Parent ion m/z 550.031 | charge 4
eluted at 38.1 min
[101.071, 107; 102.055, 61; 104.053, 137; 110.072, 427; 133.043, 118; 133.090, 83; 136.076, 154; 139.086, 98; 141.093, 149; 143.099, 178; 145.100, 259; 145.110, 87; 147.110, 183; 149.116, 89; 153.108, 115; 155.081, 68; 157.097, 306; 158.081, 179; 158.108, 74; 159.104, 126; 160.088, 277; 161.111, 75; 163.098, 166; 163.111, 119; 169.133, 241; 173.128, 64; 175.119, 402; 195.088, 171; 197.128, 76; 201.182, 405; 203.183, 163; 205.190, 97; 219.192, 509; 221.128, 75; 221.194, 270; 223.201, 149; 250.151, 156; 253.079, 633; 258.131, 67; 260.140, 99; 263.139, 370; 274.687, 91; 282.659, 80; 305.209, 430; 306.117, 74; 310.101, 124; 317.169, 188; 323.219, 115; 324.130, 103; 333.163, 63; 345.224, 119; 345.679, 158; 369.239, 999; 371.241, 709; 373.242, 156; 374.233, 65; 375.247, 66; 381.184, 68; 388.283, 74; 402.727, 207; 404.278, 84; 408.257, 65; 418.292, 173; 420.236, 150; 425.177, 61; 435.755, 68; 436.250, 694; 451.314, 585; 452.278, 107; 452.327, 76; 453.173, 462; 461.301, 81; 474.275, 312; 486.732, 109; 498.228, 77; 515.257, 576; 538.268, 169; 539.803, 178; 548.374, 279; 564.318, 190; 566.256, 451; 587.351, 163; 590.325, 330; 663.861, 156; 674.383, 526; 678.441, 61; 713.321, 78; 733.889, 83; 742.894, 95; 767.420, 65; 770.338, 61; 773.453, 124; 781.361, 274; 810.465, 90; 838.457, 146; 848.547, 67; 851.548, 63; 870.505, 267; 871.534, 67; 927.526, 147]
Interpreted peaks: 175.119: y1 +R | 515.257: y4 +PNE | 258.131: y4(2+) | 539.803: y6(2+) +MK[iTRAQ8plex] | 590.325: y7(2+) +T | 663.861: y8(2+) +F | 742.894: y10(2+) +GT | 195.088: b2 +HG | 324.130: b3 +E | 453.173: b4 +E | 566.256: b5 +I | 713.321: b6 +F | 770.338: b7 +G | 498.228: y4-NH3 | 733.889: y10-H2O(2+) | 306.117: b3-H2O | 425.177: a4 | 102.055: Imm-E | 104.053: Imm-M | 110.072: Imm-H
Best hit: HGEEIFGTFTMK[iTRAQ8plex]PNER
Assignment confidence: 99%
Elemental formula: C90[13C]7H149N26[15N]O29S
Calculated mass: 2196.0940 Da
Bond coverage: 11 of 15
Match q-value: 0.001
From protein: type I protein arginine methyltransferase (C7M84_000925, A0A423TV72)
Residues: 298-313
Organism: Penaeus vannamei
Observed mass: 2196.095 Da

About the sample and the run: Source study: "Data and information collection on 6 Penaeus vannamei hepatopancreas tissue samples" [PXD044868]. Origin (species): Penaeus vannamei. Protein digestion was performed with trypsin. Spectrometer: Q Exactive HF.